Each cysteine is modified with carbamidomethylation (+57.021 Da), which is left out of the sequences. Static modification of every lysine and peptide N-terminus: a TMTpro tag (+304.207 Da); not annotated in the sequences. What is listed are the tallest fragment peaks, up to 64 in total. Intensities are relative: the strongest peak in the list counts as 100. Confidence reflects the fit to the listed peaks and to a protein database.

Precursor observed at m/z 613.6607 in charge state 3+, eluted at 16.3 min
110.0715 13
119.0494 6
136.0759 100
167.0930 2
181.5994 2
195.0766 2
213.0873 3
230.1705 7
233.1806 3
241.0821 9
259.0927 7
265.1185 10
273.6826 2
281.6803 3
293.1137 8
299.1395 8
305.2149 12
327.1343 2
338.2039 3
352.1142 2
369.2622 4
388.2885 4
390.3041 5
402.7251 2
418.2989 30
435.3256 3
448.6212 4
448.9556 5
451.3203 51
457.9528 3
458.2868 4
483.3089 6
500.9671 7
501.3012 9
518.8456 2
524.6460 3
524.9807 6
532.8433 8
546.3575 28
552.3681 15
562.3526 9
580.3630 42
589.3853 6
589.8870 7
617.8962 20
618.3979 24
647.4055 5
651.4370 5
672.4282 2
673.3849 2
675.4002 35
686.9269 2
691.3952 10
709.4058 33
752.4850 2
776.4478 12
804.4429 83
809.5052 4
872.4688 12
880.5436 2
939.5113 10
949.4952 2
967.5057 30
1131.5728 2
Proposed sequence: LQEEYYEEK (confidence 99%)
Formula: C71[13C]14H129N13[15N]4O27
Calculated mass: 1837.9595 Da
Cleavages seen: 8 of 8
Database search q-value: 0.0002
From protein: B-cell CLL/lymphoma 9-like protein (Bcl9l, Q67FY2)
Residues: 520-528
Protein's organism: Mus musculus
Measured neutral mass: 1837.960 Da
Residues the ladder does not order: none
Fragment annotation:
451.32	y1
580.36	y2
709.41	y3
872.47	y4
418.30	b1
546.36	b2
675.40	b3
804.44	b4
967.51	b5
562.35	y2-H2O
281.68	y2-H2O++
691.40	y3-H2O
949.50	b5-H2O
390.30	a1
647.41	a3
776.45	a4
939.51	a5
241.08	int(EE-H2O)
259.09	int(EE)
265.12	int(EY-CO)
293.11	int(EY)
299.14	int(YY-CO)
327.13	int(YY)
136.08	imm. Y
305.21	whole tag
Another precursor seems to contribute: KPMVLGHEAAGTVTK (4+, m/z 613.62): y2 552.37, y3 651.44, y4 752.49, y5 809.51, y6 880.54

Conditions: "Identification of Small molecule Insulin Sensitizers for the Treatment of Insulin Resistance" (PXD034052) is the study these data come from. Sample organism: Mus musculus. Sample details: multiplex: pooled TMTpro-16plex channels of mixed experimental conditions. The peptides result from digestion with trypsin. How were the spectra acquired? On Orbitrap Eclipse, using HCD.